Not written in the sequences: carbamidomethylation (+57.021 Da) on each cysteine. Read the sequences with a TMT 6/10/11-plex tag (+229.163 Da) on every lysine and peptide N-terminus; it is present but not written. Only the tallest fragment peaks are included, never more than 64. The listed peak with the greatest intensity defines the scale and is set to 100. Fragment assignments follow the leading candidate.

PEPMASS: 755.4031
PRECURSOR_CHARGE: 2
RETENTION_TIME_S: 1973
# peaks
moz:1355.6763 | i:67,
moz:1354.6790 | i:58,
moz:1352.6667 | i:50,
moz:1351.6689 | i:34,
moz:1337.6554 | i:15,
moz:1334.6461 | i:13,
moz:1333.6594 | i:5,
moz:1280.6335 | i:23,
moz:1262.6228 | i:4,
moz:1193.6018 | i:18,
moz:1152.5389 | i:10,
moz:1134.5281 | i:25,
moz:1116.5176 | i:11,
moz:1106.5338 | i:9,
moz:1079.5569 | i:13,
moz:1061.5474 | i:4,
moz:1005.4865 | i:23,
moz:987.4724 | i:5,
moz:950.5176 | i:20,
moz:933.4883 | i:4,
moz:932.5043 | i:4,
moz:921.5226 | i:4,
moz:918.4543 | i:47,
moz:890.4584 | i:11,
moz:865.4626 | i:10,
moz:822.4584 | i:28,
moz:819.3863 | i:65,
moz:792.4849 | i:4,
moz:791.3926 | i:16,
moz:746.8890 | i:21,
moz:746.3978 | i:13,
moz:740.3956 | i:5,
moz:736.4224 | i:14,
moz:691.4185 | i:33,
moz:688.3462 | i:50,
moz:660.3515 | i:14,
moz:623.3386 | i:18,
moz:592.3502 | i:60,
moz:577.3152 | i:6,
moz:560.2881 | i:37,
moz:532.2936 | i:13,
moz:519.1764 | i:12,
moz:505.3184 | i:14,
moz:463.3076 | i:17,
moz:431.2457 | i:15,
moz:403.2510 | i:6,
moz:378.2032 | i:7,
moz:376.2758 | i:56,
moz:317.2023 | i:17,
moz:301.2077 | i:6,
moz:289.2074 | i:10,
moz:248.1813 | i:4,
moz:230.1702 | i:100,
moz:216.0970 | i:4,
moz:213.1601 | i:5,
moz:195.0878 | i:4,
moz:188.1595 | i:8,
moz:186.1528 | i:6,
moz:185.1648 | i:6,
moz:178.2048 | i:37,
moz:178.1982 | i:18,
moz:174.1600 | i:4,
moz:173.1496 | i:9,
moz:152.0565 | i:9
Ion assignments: 376.2758 -> y1 | 505.3184 -> y2 | 592.3502 -> y3 | 691.4185 -> y4 | 822.4584 -> y5 | 950.5176 -> y6 | 1079.5569 -> y7 | 1193.6018 -> y8 | 317.2023 -> b1 | 431.2457 -> b2 | 560.2881 -> b3 | 688.3462 -> b4 | 819.3863 -> b5 | 918.4543 -> b6 | 1005.4865 -> b7 | 1134.5281 -> b8 | 932.5043 -> y6-H2O | 933.4883 -> y6-NH3 | 1061.5474 -> y7-H2O | 987.4724 -> b7-H2O | 1116.5176 -> b8-H2O | 289.2074 -> a1 | 403.2510 -> a2 | 532.2936 -> a3 | 660.3515 -> a4 | 791.3926 -> a5 | 890.4584 -> a6 | 1106.5338 -> a8 | 746.3978 -> precursor-H2O^2+ | 746.8890 -> precursor-NH3^2+ | 230.1702 -> tag ion
ID: SNEQMVSEK
P(correct): 99%
Runners-up: none
PTMs: only the fixed ones
Formula: C57[13C]8H110N14[15N]2O22S
Theoretical neutral mass: 1508.7910 Da
Mass error: +0.4 ppm
Intensity explained: 61%
Cleavages seen: 8 of 8
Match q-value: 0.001
From protein: Calpastatin (Cast, P51125)
Observed mass: 1508.792 Da
Order taken from the database: none

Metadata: Species: Mus musculus. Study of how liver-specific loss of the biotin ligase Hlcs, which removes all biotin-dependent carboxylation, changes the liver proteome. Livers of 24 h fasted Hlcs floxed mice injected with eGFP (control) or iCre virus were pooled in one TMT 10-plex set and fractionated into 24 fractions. The sample: run type: fraction series; material: liver; genotype: Hlcs floxed; time: 24 h fasted; tmt mix: eGFP-injected control and iCre-injected Hlcs liver knockout; fraction: 19. For digestion, trypsin was used. Instrument: Orbitrap Fusion Lumos, HCD.